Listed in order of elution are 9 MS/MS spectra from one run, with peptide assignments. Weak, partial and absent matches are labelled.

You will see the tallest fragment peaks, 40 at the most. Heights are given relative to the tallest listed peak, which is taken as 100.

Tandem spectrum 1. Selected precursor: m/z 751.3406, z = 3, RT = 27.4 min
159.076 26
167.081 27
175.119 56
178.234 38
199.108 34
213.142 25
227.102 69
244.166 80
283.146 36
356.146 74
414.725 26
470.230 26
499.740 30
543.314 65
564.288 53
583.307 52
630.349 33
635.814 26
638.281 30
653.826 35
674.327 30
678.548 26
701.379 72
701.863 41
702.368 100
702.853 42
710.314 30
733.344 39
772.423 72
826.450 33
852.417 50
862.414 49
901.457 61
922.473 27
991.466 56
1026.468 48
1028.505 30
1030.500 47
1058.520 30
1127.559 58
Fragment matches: 244.166 y2 | 543.314 y5 | 630.349 y6 | 701.379 y7 | 772.423 y8 | 901.457 y9 | 1030.500 y10 | 1127.559 y11 | 564.288 y11(2+) | 1026.468 b10-H3PO4 | 356.146 int(EPE) | 583.307 int(PKEEV)
Best candidate: S(+79.97)SPKEEVASEPEEAASPTTPK isolated at M+1 (tentative) or SS(+79.97)PKEEVASEPEEAASPTTPK isolated at M+1 (doubtful) or SSPKEEVAS(+79.97)EPEEAASPTTPK isolated at M+1 (doubtful)

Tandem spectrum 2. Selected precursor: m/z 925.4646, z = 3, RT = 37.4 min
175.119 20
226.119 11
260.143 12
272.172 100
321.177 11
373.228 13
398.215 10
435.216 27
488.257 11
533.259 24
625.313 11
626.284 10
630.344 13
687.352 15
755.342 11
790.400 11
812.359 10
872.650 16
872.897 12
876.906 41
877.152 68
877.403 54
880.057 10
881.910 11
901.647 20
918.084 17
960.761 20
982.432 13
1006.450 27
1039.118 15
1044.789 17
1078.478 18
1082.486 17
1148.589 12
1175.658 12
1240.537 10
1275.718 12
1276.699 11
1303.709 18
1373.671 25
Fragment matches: 321.177 y3 | 533.259 y5 | 790.400 y7 | 1148.589 y11 | 687.352 y13(2+) | 1175.658 b11-H3PO4 | 1303.709 b12-H3PO4
Best candidate: ALS(+79.97)PQRPLTTQQPQSGTLKEPDSSK (leaning) or ALSPQRPLT(+79.97)TQQPQSGTLKEPDSSK (doubtful)

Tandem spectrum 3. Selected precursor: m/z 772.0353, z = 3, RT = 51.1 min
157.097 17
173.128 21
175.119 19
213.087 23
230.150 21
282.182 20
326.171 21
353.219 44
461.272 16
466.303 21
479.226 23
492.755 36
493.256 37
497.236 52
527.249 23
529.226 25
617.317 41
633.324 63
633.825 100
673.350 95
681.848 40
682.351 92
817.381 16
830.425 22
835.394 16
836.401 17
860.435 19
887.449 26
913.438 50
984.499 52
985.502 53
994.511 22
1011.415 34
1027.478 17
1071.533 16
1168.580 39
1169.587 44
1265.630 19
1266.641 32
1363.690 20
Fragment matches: 175.119 y1 | 617.317 y6 | 830.425 y9 | 887.449 y10 | 984.499 y11 | 492.755 y11(2+) | 1071.533 y12 | 1168.580 y13 | 1265.630 y14 | 633.324 y14(2+) | 681.848 y15(2+) | 497.236 b6-H3PO4 | 493.256 y11(2+) 13C | 633.825 y14(2+) 13C | 682.351 y15(2+) 13C | 985.502 y11 13C | 1169.587 y13 13C | 1266.641 y14 13C
Best candidate: ASPTGT(+79.97)PGTTPPPSPGGGVGGAAWR isolated at M+1 (tentative) or AS(+79.97)PTGTPGTTPPPSPGGGVGGAAWR isolated at M+1 (doubtful) or ASPTGTPGTT(+79.97)PPPSPGGGVGGAAWR isolated at M+1 (doubtful) or ASPT(+79.97)GTPGTTPPPSPGGGVGGAAWR isolated at M+1 (doubtful)

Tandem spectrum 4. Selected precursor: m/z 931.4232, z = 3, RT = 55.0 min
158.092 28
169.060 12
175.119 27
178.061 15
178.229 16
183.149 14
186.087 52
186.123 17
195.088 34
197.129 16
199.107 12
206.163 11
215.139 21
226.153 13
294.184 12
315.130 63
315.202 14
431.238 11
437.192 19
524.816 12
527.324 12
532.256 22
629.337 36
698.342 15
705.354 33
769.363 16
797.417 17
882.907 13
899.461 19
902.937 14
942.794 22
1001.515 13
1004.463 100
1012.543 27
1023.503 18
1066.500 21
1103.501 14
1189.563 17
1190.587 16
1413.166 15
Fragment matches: 175.119 y1 | 431.238 y5 | 629.337 y7 | 1023.503 y10 | 195.088 b2 | 437.192 b5 | 158.092 y1-NH3 | 1012.543 y11-H3PO4 | 315.202 int(SKV)
Best candidate: GHAGNPC(+57.02)DPTDEGIFISKVS(+79.97)PTGAAGR isolated at M+1 (fairly confident)
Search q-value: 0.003

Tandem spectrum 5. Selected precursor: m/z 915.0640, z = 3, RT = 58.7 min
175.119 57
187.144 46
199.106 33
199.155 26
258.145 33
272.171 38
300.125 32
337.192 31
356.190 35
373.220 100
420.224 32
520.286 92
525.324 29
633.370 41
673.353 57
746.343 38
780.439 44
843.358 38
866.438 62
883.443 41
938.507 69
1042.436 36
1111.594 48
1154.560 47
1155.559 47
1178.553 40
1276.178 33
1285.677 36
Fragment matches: 175.119 y1 | 373.220 y3 | 520.286 y4 | 633.370 y5 | 780.439 y6 | 938.507 y8 | 746.343 b7 | 356.190 y3-NH3 | 843.358 b8-H2O | 199.106 int(PT)
Best candidate: QGSRESTDGSTNSNSS(+79.97)EGTFIFPTR isolated at M+1 (doubtful) or QGSRES(+79.97)TDGSTNSNSSEGTFIFPTR isolated at M+1 (doubtful) or QGSRESTDGSTNSNS(+79.97)SEGTFIFPTR isolated at M+1 (doubtful) or QGS(+79.97)RESTDGSTNSNSSEGTFIFPTR isolated at M+1 (doubtful)

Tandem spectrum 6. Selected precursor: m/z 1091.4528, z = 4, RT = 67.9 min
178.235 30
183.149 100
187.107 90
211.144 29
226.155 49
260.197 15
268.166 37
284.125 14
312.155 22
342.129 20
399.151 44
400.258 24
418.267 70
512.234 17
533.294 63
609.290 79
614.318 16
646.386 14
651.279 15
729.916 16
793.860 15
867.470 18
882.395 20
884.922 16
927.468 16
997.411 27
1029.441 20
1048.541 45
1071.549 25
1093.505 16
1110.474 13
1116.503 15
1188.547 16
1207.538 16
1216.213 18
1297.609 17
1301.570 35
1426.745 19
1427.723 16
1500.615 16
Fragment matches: -
Best candidate: not identified

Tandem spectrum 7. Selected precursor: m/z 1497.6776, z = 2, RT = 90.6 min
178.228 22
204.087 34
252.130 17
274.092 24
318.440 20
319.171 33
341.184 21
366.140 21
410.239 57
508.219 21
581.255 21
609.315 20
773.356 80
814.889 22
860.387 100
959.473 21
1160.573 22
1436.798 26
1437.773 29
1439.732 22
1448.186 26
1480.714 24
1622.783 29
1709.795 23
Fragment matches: 319.171 y3 | 773.356 y8 | 860.387 y9 | 959.473 y10 | 1480.714 y15 | 1622.783 y17 | 1709.795 y18
Best candidate: IYIDS(+79.97)PTNTSISAASFSSLVSPQGGDGSR (tentative) or IYIDSPTNTS(+79.97)ISAASFSSLVSPQGGDGSR (doubtful) or IY(+79.97)IDSPTNTSISAASFSSLVSPQGGDGSR (doubtful) or IYIDSPTNT(+79.97)SISAASFSSLVSPQGGDGSR (doubtful)

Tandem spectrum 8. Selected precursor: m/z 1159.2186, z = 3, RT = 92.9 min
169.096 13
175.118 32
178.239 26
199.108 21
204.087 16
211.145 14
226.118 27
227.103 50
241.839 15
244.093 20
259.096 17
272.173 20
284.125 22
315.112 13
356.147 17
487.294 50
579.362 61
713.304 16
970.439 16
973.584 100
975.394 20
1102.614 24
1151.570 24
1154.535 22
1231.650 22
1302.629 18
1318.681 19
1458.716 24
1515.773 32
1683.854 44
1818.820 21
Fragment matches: 175.118 y1 | 272.173 y2 | 579.362 y5 | 973.584 y9 | 487.294 y9(2+) | 1102.614 y10 | 1231.650 y11 | 315.112 b3 | 226.118 int(GPA) | 284.125 int(GPE) | 356.147 int(PEE)
Best candidate: GPC(+57.02)MLC(+57.02)FIVHS(+79.97)PSGPAPAGPEEEPPLSPPLPR isolated at M+2 (tentative) or GPC(+57.02)MLC(+57.02)FIVHSPS(+79.97)GPAPAGPEEEPPLSPPLPR isolated at M+2 (doubtful)

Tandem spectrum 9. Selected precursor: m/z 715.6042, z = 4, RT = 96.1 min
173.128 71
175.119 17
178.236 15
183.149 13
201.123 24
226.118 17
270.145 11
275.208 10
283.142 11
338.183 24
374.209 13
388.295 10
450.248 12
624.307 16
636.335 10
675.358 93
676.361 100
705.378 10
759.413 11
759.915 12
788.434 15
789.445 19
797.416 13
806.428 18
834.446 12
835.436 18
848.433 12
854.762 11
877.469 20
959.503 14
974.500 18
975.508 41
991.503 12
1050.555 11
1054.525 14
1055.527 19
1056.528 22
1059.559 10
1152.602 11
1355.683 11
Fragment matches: 275.208 y2 | 388.295 y3 | 705.378 y6 | 806.428 y7 | 877.469 y8 | 991.503 y9 | 759.413 y14(2+) | 1055.527 y18(2+) | 201.123 b2 | 270.145 b3-H2O | 173.128 a2 | 759.915 y14(2+) 13C
Best candidate: SLSTSGESLY(+79.97)HVLGLDKNATSDDIKK isolated at M+1 (tentative) or SLS(+79.97)TSGESLYHVLGLDKNATSDDIKK isolated at M+1 (doubtful) or SLSTSGES(+79.97)LYHVLGLDKNATSDDIKK isolated at M+1 (doubtful) or SLSTS(+79.97)GESLYHVLGLDKNATSDDIKK isolated at M+1 (doubtful)

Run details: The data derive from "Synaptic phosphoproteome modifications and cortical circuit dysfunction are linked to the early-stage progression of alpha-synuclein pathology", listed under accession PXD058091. Species sampled: Mus musculus. The sample: strain: C57; material: sensorimotor cortex homogenate; treatment: monomeric alpha-synuclein (control); time: 3 months post-injection; extract: phosphopeptide enrichment (PolyMAC). The proteins had been digested by trypsin. The instrument in this experiment was Orbitrap Fusion Lumos; ions were fragmented by HCD.